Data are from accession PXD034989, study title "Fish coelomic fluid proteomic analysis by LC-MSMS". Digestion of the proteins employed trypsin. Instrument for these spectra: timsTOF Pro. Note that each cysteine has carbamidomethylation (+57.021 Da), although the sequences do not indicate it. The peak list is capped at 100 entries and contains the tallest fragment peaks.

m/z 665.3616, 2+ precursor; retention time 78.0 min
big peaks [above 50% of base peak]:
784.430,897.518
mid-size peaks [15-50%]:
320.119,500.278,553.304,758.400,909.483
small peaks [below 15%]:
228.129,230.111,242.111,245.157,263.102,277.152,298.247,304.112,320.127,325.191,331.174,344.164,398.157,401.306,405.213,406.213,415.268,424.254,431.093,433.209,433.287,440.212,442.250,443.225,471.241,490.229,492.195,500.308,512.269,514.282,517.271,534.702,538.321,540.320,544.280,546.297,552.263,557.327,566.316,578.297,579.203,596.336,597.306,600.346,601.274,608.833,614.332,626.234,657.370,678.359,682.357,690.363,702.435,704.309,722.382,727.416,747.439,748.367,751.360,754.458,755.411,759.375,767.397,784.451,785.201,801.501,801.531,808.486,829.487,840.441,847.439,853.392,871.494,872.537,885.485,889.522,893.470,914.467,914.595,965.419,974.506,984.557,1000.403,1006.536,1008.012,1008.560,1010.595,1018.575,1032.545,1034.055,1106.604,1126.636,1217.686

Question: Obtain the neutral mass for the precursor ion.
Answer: The m/z less the proton mass (1.00728), all multiplied by 2, is 1328.709 Da.

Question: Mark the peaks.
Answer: 500.28 -> y4, 614.33 -> y5, 727.42 -> y6, 784.43 -> y7, 897.52 -> y8, 1010.60 -> y9, 320.13 -> b3, 433.21 -> b4, 546.30 -> b5, 597.31 -> y5-NH3, 767.40 -> y7-NH3, 909.48 -> b9-H2O, 1008.56 -> b10-H2O, 405.21 -> a4, 325.19 -> int(INP), 424.25 -> int(INPV), 440.21 -> int(NPVE)

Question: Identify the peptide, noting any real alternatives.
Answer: GFDILGINPVER [almost certain, 99%]

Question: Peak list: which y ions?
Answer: y4, y5, y6, y7, y8 and y9.

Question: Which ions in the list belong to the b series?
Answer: b3, b4 and b5.

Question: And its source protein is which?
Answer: arginine--tRNA ligase (LOC113038084, A0A6P6ITG9, Carassius auratus), residues 329 to 340; number of other genes with the same peptide: 17.